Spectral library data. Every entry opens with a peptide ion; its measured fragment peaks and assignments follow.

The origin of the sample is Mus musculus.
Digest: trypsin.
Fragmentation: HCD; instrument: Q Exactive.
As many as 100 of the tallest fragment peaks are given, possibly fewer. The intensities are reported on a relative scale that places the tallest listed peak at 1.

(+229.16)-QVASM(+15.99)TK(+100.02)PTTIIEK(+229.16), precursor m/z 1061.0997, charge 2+
100.405	0.011
114.516	0.014
125.921	0.011
138.382	0.011
163.536	0.011
171.113	0.014 <internal VA>
173.150	0.072
176.160	0.103
181.098	0.019
184.097	0.091
186.153	0.049
188.160	0.067
219.148	0.013
230.159	0.012
230.171	0.919 <whole tag>
230.182	0.016
247.198	0.097
248.181	0.019
264.134	0.055
276.544	0.011
282.145	0.081
298.681	0.011
313.244	0.015
325.963	0.013
330.166	0.019 <internal TK(+100.02)>
330.234	0.367 <a1>
331.255	0.013
351.203	0.014
358.229	1.000 <b1>
376.276	0.524 <y1>
395.229	0.044
413.240	0.026 <internal PTTI>
429.303	0.358 <a2>
456.315	0.013
457.298	0.591 <b2>
487.308	0.044 <y2-H2O>
500.341	0.051 <a3>
505.319	0.425 <y2>
528.335	0.420 <b3>
545.362	0.019
587.373	0.109 <a4>
591.045	0.012
597.360	0.041 <b4-H2O>
615.367	0.246 <b4>
618.403	0.340 <y3>
623.201	0.012
680.393	0.014
681.386	0.024
696.191	0.014
698.404	0.113 <b5-CH4SO>
721.059	0.015
731.487	0.086 <y4>
755.427	0.018
762.400	0.043 <b5>
771.453	0.012
781.440	0.070
798.466	0.064
799.455	0.074 <b6-CH4SO>
808.296	0.016
816.475	0.107
832.533	0.089 <y5>
845.437	0.015 <b6-H2O>
863.457	0.050 <b6>
869.292	0.017
873.513	0.015
880.471	0.016
927.545	0.018
928.549	0.056
933.578	0.018 <y6>
965.570	0.014
971.085	0.019
979.091	0.125
979.589	0.172
982.547	0.020
986.613	0.017
995.529	0.018
999.564	0.047
1008.098	0.017
1009.555	0.076
1011.583	0.021
1012.617	0.026 <y7-H2O>
1020.091	0.049
1020.590	0.071
1027.563	0.152 <b7-CH4SO>
1029.099	0.203 <prec-CH4SO^2+>
1029.599	0.458 <prec-CH4SO^2+ 13C>
1030.633	0.506 <y7>
1053.106	0.014
1054.581	0.015
1091.563	0.050 <b7>
1158.730	0.017
1258.746	0.061 <y8>
1259.752	0.066 <y8 13C>
1360.805	0.026
1483.625	0.047
1529.858	0.018 <y11-CH4SO>
1530.863	0.051
1600.914	0.020
1900.052	0.019
1902.054	0.019
Confidence: fairly confident

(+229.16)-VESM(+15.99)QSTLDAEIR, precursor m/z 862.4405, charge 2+
102.055	0.030 <E immonium>
112.087	0.039 <R-NH3 immonium>
115.087	0.036
116.071	0.068
156.113	0.080
157.109	0.013 <y1-H2O>
158.092	0.134 <y1-NH3>
171.076	0.025
173.150	0.046
175.119	0.471 <y1>
175.156	0.026
176.160	0.058
186.154	0.060
188.160	0.066
197.128	0.029 <internal TL-H2O>
201.087	0.045 <internal AE>
215.139	0.023 <internal TL>
229.118	0.028 <internal LD>
229.167	0.030
230.170	1.000 <whole tag>
253.166	0.015
271.177	0.150 <y2-NH3>
288.203	0.983 <y2>
299.135	0.014
301.244	0.387 <a1>
305.674	0.012
316.114	0.047 <internal DAE>
329.239	0.433 <b1>
330.166	0.012 <internal TLD>
343.256	0.025
345.197	0.013
361.198	0.049
372.281	0.086
376.276	0.078
378.708	0.013
382.208	0.016
403.251	0.012
413.219	0.034
417.248	0.031 <y3>
430.287	0.117 <a2>
431.246	0.015
453.247	0.017
454.738	0.040
458.281	0.329 <b2>
463.743	0.055
471.258	0.031 <y4-NH3>
475.309	0.039
488.246	0.014
488.283	0.891 <y4>
517.319	0.103 <a3>
527.304	0.035 <b3-H2O>
545.314	0.187 <b3>
568.793	0.014
586.284	0.015 <y5-NH3>
603.308	0.051 <y5>
610.338	0.014
628.350	0.134 <b4-CH4SO>
645.375	0.046
669.370	0.014
670.354	0.074
716.395	0.040 <y6>
728.411	0.015
756.408	0.087 <b5-CH4SO>
763.429	0.035
787.917	0.077
808.929	0.040
815.444	0.030
817.447	0.076 <y7>
820.409	0.014 <b5>
821.429	0.047
821.937	0.076
825.427	0.032
829.440	0.013
830.441	0.824 <prec-CH4SO^2+>
843.442	0.086 <b6-CH4SO>
852.969	0.014
854.928	0.012
855.431	0.014
904.471	0.070 <y8>
926.478	0.081
944.487	0.057 <b7-CH4SO>
1015.503	0.023 <y9-NH3>
1033.538	0.013
1039.561	0.030
1057.571	0.034 <b8-CH4SO>
1089.551	0.051
1115.575	0.053 <y10-CH4SO>
1172.604	0.194 <b9-CH4SO>
1202.600	0.114 <y11-CH4SO>
1243.633	0.051 <b10-CH4SO>
1313.635	0.027
1331.641	0.110 <y12-CH4SO>
1372.681	0.076 <b11-CH4SO>
1373.683	0.082 <b11-CH4SO 13C>
1430.704	0.036
1485.730	0.028
1486.744	0.032
1501.750	0.049
1502.749	0.091
1504.753	0.121
Confidence: confident

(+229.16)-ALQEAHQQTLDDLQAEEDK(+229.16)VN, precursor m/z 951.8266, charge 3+
101.071	0.069 <Q immonium>
102.055	0.048 <E immonium>
110.068	0.026
110.072	0.822 <H immonium>
136.076	0.056
155.093	0.055
175.119	0.064
176.160	0.048
181.108	0.045 <internal AH-CO>
187.144	0.047
188.159	0.047
201.123	0.024
209.103	0.081 <internal AH>
230.170	0.763 <whole tag>
239.114	0.027
240.098	0.074
241.082	0.024
245.181	1.000
249.098	0.051
266.125	0.138 <internal HQ>
273.213	0.108 <a1>
301.207	0.313 <b1>
313.244	0.028
322.152	0.025
323.135	0.028
337.162	0.059 <internal AHQ>
340.162	0.054
341.146	0.052
344.145	0.070 <internal LDD>
367.270	0.024
376.276	0.068
386.297	0.029 <a2>
408.224	0.024 <y5-H2O^2+>
414.292	0.245 <b2>
426.252	0.135
431.316	0.027
440.248	0.280 <b6^2+>
448.762	0.388
457.335	0.080 <internal K(+229.16)V>
490.280	0.072
495.273	0.082 <b7-H2O^2+>
504.278	0.525 <b7^2+>
512.790	0.172
514.356	0.072 <a3>
542.350	0.318 <b3>
554.308	0.024
559.795	0.089 <b8-NH3^2+>
568.270	0.025
568.308	0.295 <b8^2+>
572.362	0.162 <y3-NH3>
589.388	0.282 <y3>
596.323	0.057
596.820	0.081
601.312	0.075
602.336	0.026 <internal EDK(+229.16)>
604.833	0.024
609.825	0.440 <b9-H2O^2+>
618.831	0.073 <b9^2+>
619.331	0.080 <b9^2+ 13C>
643.397	0.179 <a4>
652.861	0.025
666.366	0.054 <b10-H2O^2+>
666.864	0.077 <b10-NH3^2+>
670.391	0.060
671.392	0.757 <b4>
675.874	0.060
683.301	0.024
687.389	0.064 <y4-NH3>
704.415	0.071 <y4>
714.433	0.126 <a5>
724.371	0.026 <b11-NH3^2+>
724.874	0.045 <b11-NH3^2+ 13C>
731.377	0.025 <internal EEDK(+229.16)>
732.887	0.075 <b11^2+>
733.384	0.079 <b11^2+ 13C>
742.430	0.938 <b5>
773.383	0.027
781.393	0.025 <b12-H2O^2+>
781.887	0.132 <b12-NH3^2+>
790.399	0.298 <b12^2+>
802.414	0.026
816.427	0.029 <y5-NH3>
830.446	0.026
833.456	0.113 <y5>
846.943	0.084 <b13^2+>
851.495	0.188 <a6>
879.489	0.339 <b6>
896.517	0.029
901.481	0.052
902.973	0.026
911.478	0.052
919.499	0.074
942.991	0.042
945.475	0.059 <y6-NH3>
962.501	0.100 <y6>
1007.548	0.121 <b7>
1016.507	0.082 <y7-NH3>
1033.534	0.111 <y7>
1127.539	0.045
1144.576	0.085 <y8-NH3>
Confidence: confident